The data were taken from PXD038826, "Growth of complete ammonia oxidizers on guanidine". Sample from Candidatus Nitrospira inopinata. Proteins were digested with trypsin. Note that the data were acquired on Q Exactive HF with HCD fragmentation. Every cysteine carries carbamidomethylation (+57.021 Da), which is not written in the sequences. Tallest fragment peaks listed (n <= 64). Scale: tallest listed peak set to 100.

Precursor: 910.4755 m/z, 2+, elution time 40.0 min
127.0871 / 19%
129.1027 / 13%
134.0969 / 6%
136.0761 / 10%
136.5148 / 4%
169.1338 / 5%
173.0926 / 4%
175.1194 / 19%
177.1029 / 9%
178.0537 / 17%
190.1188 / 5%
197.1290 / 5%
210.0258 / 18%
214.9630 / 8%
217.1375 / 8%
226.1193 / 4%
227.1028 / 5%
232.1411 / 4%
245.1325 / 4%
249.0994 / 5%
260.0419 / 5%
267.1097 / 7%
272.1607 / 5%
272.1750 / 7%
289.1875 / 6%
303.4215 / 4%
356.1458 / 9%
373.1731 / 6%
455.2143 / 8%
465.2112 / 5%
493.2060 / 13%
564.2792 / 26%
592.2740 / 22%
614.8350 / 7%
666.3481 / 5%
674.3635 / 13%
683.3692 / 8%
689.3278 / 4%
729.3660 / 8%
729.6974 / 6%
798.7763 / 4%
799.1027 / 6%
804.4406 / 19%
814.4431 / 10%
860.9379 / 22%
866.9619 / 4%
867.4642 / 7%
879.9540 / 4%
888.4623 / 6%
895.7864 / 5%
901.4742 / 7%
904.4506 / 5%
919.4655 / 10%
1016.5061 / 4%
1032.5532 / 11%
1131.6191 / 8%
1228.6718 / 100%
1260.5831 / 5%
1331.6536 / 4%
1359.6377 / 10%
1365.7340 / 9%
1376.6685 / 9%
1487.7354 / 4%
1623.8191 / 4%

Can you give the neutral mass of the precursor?
Neutral mass: 1818.936 Da; formula: (m/z − 1.00728) × 2.

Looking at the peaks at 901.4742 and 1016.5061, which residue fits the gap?
The spacing of 115.0319 matches aspartate (D), whose residue mass is 115.0269.

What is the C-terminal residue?
R = arginine.

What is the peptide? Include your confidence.
VPEEHPVIDSVTGVWR
Estimated confidence: 0.99

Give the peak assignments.
a2 = 169.1338; y1 = 175.1194; b2 = 197.1290; int PE = 227.1028; int EH-18 = 249.0994; int EH = 267.1097; int PEE = 356.1458; b4 = 455.2143; int PEEH = 493.2060; a5 = 564.2792; b5 = 592.2740; y11^2 = 614.8350; y12-18^2 = 674.3635; y12^2 = 683.3692; b6 = 689.3278; y7 = 804.4406; y15^2 = 860.9379; b8 = 901.4742; y8 = 919.4655; b9 = 1016.5061; y9 = 1032.5532; y10 = 1131.6191; y11 = 1228.6718; y12 = 1365.7340; y14 = 1623.8191

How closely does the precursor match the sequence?
The m/z should be 910.4705 in theory, so the error is +5.5 ppm.

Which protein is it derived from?
NADH-quinone oxidoreductase subunit C/D 2 (nuoC, A0A0S4KSU9), residues 111 to 126.

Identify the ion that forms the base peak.
The peak at m/z 1228.6718 belongs to y11, i.e. the last 11 residues (PVIDSVTGVWR), charge 1+.